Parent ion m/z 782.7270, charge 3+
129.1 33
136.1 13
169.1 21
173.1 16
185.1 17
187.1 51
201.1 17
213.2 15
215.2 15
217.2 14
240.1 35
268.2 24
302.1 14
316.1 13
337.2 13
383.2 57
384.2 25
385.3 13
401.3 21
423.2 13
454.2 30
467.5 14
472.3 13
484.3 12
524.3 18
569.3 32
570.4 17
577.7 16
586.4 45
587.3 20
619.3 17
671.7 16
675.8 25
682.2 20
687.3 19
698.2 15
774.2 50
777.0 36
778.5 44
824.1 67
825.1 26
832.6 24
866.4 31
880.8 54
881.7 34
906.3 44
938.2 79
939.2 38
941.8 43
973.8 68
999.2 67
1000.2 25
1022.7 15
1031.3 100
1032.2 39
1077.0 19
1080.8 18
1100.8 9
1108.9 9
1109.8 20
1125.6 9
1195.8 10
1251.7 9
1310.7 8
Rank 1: Q[Deamidated]GVDADINGLRQVLDNLTM[Oxidation]EK
Probability: 99%
Modified residues: deamidation on Q1 and oxidation on M19
Chemical formula: C97H164N28O37S
Theoretical neutral mass: 2345.1533 Da
Precursor mass error: +2.5 ppm
Bond coverage: 11 of 20
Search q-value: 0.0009
Organism: Homo sapiens
Observed mass: 2345.159 Da
Order taken from the database: N8-L14, D15-L17, M19-E20
Annotated peaks: 129.1 y(1)-H2O, 169.1 b(2)-H2O, 187.1 b(2), 268.2 b(3)-H2O, 383.2 b(4)-H2O, 401.3 b(4), 423.2 y(3), 454.2 b(5)-H2O, 472.3 b(5), 524.3 y(4), 569.3 b(6)-H2O, 619.3 y(5)-H2O, 682.2 b(7)-H2O or y(11)²⁺, 777.0 prec-H2O³⁺, 824.1 y(14)²⁺, 866.4 y(7), 880.8 y(15)²⁺, 938.2 y(16)²⁺, 973.8 y(17)²⁺, 1031.3 y(18)²⁺, 1080.8 y(19)²⁺, 1100.8 b(20)²⁺, 1108.9 y(20)²⁺

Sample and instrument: Derived from Homo sapiens. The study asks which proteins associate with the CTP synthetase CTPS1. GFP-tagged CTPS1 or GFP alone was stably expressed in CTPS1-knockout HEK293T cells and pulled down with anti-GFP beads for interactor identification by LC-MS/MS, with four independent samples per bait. Enzyme: trypsin. Spectra were acquired by HCD fragmentation; the instrument was Orbitrap Fusion. Fragment masses are of low resolution, good to about 0.5 m/z.